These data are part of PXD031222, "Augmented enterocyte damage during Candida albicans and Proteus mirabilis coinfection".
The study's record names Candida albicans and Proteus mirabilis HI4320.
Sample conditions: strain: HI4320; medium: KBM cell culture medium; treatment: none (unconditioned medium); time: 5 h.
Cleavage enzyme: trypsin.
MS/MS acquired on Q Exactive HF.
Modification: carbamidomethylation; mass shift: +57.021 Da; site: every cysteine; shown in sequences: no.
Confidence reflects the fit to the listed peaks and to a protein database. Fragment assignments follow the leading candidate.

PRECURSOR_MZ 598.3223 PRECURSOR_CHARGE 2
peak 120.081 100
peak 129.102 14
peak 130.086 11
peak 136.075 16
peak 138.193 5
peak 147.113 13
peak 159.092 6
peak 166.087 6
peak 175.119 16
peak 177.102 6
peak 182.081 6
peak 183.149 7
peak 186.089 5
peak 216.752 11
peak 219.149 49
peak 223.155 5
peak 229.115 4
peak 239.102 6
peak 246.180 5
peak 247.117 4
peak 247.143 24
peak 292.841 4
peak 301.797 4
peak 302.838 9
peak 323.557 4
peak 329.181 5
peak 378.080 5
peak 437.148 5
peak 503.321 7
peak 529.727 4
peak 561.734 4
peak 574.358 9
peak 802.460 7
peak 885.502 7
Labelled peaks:
- 147.113: y1+ +K
- 246.180: y2+ +V
- 503.321: y5+ +GSI
- 574.358: y6+ +A
- 802.460: y8+ +DL
- 247.143: b2+ +FV
- 129.102: y1-H2O+
- 130.086: y1-NH3+
- 885.502: y9-CH4SO+
- 219.149: a2+
- 329.181: int. LAGS
- 120.081: Imm-F
Proposed sequence: FVM[Oxidation]DLAGSIVK
Assignment confidence: 99%
Modified residues: oxidation on M3; Molecular formula: C54H90N12O16S; Precursor error: -1.5 ppm; Explained intensity: 63%; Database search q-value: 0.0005; Order taken from the database: F1-V2, D4-L5, G7-I9